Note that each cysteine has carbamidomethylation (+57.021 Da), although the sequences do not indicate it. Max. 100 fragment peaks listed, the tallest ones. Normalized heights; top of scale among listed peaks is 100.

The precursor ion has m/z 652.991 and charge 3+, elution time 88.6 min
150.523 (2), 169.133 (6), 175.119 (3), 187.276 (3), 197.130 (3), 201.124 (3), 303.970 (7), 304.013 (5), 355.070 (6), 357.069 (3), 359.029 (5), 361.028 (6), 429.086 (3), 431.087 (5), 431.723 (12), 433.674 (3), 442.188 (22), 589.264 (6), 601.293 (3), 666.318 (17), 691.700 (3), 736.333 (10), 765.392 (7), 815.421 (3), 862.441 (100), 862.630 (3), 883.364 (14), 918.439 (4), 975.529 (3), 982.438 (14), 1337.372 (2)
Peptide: LAM(ox)QEFM(ox)VLPVGAESFR (confidence 0.99)
Mods: oxidation on M3 and oxidation on M7 | Formula: C87H137N21O26S2 | Calculated monoisotopic mass: 1955.9485 Da | Intensity explained: 70% | Bonds covered: 8 of 16 | From protein: phosphopyruvate hydratase (eno2, Q6GQM9) | Precursor neutral mass: 1955.951 Da
Ions assigned:
y8+	862.44
y6+	666.32
b7+	883.36
b8+	982.44
y8++	431.72
b6+	736.33
y7+	765.39
internal PV-CO	169.13
b5+	589.26
b8-CH4SO+	918.44
y1+	175.12
y9+	975.53
internal PV	197.13

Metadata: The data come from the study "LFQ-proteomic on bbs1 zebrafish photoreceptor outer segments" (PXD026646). The specimen is from Danio rerio. Experimental condition: material: photoreceptor outer segments (retina); genotype: bbs1 knockout; time: adult, 5 months; extract: sucrose gradient enriched outer segments. The proteins were cleaved with trypsin. Tandem mass spectra were obtained on Q Exactive HF by means of HCD fragmentation.